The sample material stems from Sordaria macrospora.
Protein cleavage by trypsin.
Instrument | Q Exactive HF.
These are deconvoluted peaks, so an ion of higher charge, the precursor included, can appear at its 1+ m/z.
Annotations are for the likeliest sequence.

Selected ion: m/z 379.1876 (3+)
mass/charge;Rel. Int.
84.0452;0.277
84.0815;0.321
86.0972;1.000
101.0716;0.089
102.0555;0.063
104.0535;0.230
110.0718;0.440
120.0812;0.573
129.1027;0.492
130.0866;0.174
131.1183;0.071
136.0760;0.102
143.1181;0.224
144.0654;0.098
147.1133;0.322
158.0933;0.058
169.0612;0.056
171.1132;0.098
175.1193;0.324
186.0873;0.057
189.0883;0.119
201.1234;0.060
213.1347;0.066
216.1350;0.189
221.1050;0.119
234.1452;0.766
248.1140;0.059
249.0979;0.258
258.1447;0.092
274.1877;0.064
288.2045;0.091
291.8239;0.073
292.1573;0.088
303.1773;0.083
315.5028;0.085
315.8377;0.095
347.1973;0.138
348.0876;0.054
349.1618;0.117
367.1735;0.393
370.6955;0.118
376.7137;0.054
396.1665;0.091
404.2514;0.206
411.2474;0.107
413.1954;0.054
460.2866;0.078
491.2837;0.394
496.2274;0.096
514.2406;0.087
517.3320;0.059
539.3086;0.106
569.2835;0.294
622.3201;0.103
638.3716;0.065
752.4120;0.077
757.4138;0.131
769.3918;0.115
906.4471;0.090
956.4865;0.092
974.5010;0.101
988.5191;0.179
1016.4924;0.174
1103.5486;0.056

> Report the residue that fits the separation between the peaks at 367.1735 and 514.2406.
Observed 147.0671, residue mass 147.0684, matched to phenylalanine (F).

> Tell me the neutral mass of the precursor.
Evaluating 3 × (m/z − 1.00728) gives 1134.541 Da.

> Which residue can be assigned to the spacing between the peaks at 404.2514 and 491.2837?
A residue mass of 87.0320, that of serine (S), matches the observed gap of 87.0323.

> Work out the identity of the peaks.
immonium L/I 86.0972, y_2 234.1452, immonium F 120.0812, y_1-H2O 129.1027, immonium H 110.0718, y_5 491.2837, b_3 367.1735, y_1 147.1133, immonium K-NH3 84.0815, immonium Q-NH3 84.0452, immonium M 104.0535, int. GI-CO 143.1181, y_4 404.2514, y_2-H2O 216.1350, y_9-H2O 1016.4924, y_1-NH3 130.0866, b_3-H2O 349.1618, y_7 769.3918, y_6 622.3201, int. GI 171.1132, b_4-H2O 496.2274, int. SGI 258.1447, y_8 906.4471, immonium Q 101.0716, b_4 514.2406, int. IS 201.1234, int. QHF 413.1954

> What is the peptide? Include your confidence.
TQHFMSGISK 0.90